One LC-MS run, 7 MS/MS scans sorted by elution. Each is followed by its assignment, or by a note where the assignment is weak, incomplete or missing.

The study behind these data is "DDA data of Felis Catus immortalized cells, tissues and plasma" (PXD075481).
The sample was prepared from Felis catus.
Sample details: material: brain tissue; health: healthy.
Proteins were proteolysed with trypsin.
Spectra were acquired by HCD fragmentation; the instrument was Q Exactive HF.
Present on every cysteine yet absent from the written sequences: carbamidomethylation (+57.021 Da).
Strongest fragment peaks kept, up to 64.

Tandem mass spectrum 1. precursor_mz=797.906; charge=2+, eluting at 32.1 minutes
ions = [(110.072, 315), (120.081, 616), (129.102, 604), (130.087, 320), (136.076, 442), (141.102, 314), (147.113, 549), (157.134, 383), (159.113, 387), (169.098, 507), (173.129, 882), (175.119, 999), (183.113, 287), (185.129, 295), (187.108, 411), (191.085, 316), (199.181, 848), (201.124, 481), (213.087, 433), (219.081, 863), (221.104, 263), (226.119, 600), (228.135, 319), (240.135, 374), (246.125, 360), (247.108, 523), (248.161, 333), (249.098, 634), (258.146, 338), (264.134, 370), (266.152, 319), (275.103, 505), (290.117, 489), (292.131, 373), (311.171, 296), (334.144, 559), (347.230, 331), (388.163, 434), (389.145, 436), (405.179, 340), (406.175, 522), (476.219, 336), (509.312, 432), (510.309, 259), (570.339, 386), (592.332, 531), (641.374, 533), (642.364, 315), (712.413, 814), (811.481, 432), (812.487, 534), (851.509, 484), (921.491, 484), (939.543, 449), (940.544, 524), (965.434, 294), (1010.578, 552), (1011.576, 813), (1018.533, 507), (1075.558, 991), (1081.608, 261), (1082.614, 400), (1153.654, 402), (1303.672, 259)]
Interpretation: QYNIGPSASQYPLR selected as M+1 (confidence 0.85)
Intensity explained: 21%; Backbone bonds with an ion: 6 of 13; Residues whose order the peaks leave open: Q1-Y2, S7-L13
Peak identities:
mz,ion
175.12,y1
921.49,y8
1018.53,y9
1075.56,y10
292.13,b2
406.18,b3
275.10,b2-NH3
388.16,b3-H2O
389.15,b3-NH3
264.13,a2
476.22,int(SQYP)
136.08,immonium Y

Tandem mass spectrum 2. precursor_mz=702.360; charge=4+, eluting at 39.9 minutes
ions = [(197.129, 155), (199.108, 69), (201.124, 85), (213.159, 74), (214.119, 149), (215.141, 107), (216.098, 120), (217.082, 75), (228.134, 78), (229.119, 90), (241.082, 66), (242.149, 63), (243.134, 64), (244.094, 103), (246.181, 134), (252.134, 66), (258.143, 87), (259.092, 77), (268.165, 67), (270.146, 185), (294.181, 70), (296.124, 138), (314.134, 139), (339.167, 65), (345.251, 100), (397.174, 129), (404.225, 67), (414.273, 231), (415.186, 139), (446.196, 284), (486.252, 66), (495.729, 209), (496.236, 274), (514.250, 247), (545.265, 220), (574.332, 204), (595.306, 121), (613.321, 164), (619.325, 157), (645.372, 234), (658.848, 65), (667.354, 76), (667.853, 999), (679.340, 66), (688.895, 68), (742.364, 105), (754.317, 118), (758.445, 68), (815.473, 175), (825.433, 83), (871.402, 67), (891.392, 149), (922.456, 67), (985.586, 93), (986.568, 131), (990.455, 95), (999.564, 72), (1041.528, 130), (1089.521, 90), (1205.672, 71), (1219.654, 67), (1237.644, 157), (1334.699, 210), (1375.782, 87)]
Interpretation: SVPSETVVEESSAGLPPVTDEN[Deamidated]HVVVK (confidence 0.50)
Peak identities:
mz,ion
246.18,y2
345.25,y3
1041.53,y9
1237.64,y11
619.33,y11^2+
1334.70,y12
667.85,y12^2+
404.23,y7-H2O^2+
922.46,y8-H2O
658.85,y12-H2O^2+
216.10,int(SAG)
242.15,int(AGL)
268.17,int(GLP)
294.18,int(PPV)
296.12,int(PSE-H2O)
314.13,int(PSE)
415.19,int(PSET)
514.25,int(PSETV)
613.32,int(PSETVV)

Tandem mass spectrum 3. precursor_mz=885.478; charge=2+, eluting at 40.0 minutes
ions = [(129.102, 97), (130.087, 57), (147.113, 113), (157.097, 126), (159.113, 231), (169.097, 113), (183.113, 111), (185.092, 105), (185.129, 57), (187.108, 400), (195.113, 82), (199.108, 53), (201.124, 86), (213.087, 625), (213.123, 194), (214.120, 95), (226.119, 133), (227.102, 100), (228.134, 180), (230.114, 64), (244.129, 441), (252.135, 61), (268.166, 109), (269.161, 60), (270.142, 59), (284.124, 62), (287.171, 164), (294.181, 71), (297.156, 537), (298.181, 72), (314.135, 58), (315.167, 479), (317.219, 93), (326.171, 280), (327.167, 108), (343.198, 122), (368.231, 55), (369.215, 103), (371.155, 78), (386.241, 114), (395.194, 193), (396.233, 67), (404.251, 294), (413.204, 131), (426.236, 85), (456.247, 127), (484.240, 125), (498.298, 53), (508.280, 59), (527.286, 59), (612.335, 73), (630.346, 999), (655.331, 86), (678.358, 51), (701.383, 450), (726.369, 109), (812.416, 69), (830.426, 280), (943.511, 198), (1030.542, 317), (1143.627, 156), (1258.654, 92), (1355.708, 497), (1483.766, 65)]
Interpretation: VSVGAPDLSLEAPESGIK selected as M+1 (confidence 0.99)
Intensity explained: 77%; Backbone bonds with an ion: 14 of 17; Residues whose order the peaks leave open: V1-S2, P13-E14, G16-I17
Peak identities:
mz,ion
147.11,y1
317.22,y3
404.25,y4
630.35,y6
701.38,y7
830.43,y8
943.51,y9
1030.54,y10
1143.63,y11
1258.65,y12
1355.71,y13
678.36,y13^2+
1483.77,y15
187.11,b2
343.20,b4
129.10,y1-H2O
130.09,y1-NH3
386.24,y4-H2O
612.34,y6-H2O
812.42,y8-H2O
169.10,b2-H2O
268.17,b3-H2O
159.11,a2
157.10,int(VG)
183.11,int(LS-H2O)
185.09,int(PD-CO)
199.11,int(PE-CO)
201.12,int(LS)
213.09,int(PD)
226.12,int(GAP)
227.10,int(PE)
228.13,int(VGA)
244.13,int(SVG)
284.12,int(APD)
314.14,int(PES)
315.17,int(SVGA)
326.17,int(PDL)
371.16,int(PESG)
413.20,int(PDLS)
484.24,int(PESGI)
655.33,int(PDLSLE)

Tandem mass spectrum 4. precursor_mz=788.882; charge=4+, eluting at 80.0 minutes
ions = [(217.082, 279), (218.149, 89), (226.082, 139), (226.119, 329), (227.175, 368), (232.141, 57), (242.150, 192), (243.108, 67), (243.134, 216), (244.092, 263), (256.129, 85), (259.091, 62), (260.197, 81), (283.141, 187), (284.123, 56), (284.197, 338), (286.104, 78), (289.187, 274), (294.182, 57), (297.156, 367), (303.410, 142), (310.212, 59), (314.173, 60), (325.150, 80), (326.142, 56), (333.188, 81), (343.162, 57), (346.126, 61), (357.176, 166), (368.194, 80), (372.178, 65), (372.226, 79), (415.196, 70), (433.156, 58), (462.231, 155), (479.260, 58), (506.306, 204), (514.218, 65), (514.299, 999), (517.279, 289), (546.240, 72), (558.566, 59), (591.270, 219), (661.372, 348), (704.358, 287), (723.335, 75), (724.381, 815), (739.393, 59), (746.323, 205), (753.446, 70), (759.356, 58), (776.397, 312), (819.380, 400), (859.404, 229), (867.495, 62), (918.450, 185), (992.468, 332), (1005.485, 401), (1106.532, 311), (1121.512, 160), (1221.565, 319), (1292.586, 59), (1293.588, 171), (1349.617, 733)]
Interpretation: ALESSEELLETANQTLQATESEDFPQAAK selected as M+2 (confidence 0.60); alternatively ALESSEELLETAN[Deamidated]QTLQATESEDFPQAAK selected as M+1 (confidence 0.15)
Either deamidation, or the instrument picked a heavier isotope.
Peak identities (top candidate):
mz,ion
218.15,y2
289.19,y3
514.30,y5
661.37,y6
776.40,y7
992.47,y9
1121.51,y10
1293.59,y12
314.17,b3
746.32,b7
859.40,b8
759.36,y7-NH3
297.16,int(PQA)
346.13,int(SEE)
368.19,int(PQAA)
372.18,int(EEL)
415.20,int(TANQ)
433.16,int(ESSE)

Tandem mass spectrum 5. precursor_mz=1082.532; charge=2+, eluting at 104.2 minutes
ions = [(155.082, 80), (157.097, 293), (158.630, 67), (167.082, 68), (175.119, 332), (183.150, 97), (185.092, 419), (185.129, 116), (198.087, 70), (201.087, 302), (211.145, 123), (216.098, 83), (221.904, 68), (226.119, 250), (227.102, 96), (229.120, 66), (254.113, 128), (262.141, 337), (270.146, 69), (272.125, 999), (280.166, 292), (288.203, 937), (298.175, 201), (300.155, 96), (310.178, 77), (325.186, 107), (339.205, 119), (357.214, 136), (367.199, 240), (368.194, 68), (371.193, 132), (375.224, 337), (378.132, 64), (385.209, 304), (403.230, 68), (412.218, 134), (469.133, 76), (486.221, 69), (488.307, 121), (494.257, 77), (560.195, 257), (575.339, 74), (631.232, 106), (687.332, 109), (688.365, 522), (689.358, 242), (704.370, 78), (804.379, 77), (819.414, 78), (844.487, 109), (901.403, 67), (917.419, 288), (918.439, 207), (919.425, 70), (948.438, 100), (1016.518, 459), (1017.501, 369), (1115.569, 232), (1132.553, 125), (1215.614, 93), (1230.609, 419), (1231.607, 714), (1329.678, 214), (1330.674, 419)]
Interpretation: SPLNTEELM[Oxidation]AIEDESILDK selected as M+1 (confidence 0.98)
Intensity explained: 25%; Backbone bonds with an ion: 11 of 18; Residues whose order the peaks leave open: S1-P2, T5-M9, A10-I11, D18-K19
Peak identities:
mz,ion
262.14,y2
375.22,y3
488.31,y4
575.34,y5
704.37,y6
819.41,y7
948.44,y8
1132.55,y10
185.09,b2
298.18,b3
412.22,b4
1215.61,b11
357.21,y3-H2O
1115.57,y10-NH3
167.08,b2-H2O
280.17,b3-H2O
157.10,a2
325.19,int(PLN)

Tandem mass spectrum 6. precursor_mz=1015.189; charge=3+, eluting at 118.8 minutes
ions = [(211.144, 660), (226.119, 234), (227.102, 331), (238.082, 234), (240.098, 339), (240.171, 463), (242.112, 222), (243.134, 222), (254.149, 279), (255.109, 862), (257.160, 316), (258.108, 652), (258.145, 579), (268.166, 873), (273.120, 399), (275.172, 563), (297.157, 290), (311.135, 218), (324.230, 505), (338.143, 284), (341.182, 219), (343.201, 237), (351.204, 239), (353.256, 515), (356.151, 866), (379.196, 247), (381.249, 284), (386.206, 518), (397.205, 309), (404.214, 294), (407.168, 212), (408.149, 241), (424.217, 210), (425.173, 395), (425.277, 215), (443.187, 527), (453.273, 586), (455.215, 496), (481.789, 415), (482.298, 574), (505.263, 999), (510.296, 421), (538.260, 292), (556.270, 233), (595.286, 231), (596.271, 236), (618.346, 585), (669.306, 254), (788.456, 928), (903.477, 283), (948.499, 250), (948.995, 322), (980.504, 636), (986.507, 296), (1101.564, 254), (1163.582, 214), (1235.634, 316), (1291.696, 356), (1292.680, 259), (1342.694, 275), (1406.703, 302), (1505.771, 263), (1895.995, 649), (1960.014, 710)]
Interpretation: NASTSLGPILEPEEVVDKLM[Oxidation]DGILTEQK selected as M+1 (confidence 0.90)
Intensity explained: 68%; Backbone bonds with an ion: 13 of 27; Residues whose order the peaks leave open: N1-S3, T4-I9, L10-E11, P12-V15, L19-M20, G22-I23, Q27-K28
Peak identities:
mz,ion
275.17,y2
404.21,y3
505.26,y4
618.35,y5
788.46,y7
903.48,y8
1163.58,y10
1291.70,y11
1406.70,y12
1505.77,y13
1960.01,y17
980.50,y17^2+
1101.56,y19^2+
273.12,b3
257.16,y2-H2O
258.15,y2-NH3
386.21,y3-H2O
1896.00,y17-CH4SO
948.50,y17-CH4SO^2+
255.11,b3-H2O
356.15,b4-H2O
443.19,b5-H2O
556.27,b6-H2O
211.14,int(PI)
227.10,int(EP)
240.10,int(EQ-H2O)
243.13,int(LE)
258.11,int(EQ)
268.17,int(LGP)
324.23,int(PIL)
343.20,int(VDK)
381.25,int(LGPI)
453.27,int(PILE)
455.22,int(PEEV)
669.31,int(PEEVVD)
949.00,y17-CH4SO^2+ isotope

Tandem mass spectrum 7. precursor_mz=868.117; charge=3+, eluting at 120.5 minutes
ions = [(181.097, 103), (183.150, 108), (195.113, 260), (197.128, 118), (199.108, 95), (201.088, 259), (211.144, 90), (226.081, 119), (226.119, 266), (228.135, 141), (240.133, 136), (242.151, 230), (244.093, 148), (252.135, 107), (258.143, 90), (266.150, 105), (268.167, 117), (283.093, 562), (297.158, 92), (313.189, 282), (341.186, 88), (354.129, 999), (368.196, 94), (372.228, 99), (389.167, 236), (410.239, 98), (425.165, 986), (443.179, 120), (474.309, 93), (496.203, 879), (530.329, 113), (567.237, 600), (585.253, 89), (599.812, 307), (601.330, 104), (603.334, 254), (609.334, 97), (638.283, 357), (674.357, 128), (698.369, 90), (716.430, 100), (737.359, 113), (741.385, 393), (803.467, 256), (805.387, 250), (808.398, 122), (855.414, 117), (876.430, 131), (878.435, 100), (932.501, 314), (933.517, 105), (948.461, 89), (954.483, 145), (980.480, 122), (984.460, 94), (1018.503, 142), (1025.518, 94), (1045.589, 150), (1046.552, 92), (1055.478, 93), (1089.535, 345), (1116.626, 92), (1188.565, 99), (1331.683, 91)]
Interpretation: STEALPEKTDAVNEALESLESVLR selected as M+1 (confidence 0.75); alternatively STEALPEKTDAVN[Deamidated]EALESLESVLR (confidence 0.15)
Either deamidation, or the instrument picked a heavier isotope.
Peak identities (top candidate):
mz,ion
474.31,y4
716.43,y6
803.47,y7
932.50,y8
1045.59,y9
1116.63,y10
389.17,b4
1055.48,b10-NH3